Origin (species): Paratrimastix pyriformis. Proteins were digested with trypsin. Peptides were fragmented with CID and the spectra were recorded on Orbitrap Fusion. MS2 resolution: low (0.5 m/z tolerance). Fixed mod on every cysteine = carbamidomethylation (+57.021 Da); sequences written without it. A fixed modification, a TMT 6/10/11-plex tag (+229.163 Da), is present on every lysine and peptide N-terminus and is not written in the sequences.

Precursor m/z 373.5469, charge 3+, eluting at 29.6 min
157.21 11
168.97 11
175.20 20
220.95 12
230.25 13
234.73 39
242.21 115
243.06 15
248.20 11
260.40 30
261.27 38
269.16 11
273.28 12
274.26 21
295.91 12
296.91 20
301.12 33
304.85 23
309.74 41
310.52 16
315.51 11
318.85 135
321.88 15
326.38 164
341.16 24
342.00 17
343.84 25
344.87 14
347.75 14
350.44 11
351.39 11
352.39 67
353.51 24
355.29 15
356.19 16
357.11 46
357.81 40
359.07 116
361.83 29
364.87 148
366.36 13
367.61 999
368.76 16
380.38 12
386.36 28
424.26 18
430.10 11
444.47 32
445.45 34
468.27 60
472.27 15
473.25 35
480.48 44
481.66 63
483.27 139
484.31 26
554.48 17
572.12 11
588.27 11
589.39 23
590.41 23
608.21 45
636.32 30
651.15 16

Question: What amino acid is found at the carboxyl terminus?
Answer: R, arginine.

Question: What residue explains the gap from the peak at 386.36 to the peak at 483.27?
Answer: The gap amounts to 96.91; the matching residue is proline (P) at residue mass 97.05.

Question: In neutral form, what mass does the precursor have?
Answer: The expression (m/z − 1.00728) × 3 evaluates to 1117.619 Da.

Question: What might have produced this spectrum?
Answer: HTPAPPNR
Est. probability: 0.95
Other contenders: none close

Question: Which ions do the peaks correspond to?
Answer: y1 = 175.20 | y4^2 = 242.21 | b4^2 = 318.85 | y6^2 = 326.38 | y3 = 386.36 | b2 = 468.27 | y4 = 483.27 | y4 isotope = 484.31 | b4 = 636.32

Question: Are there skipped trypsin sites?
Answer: No.

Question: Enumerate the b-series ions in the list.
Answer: b2 and b4.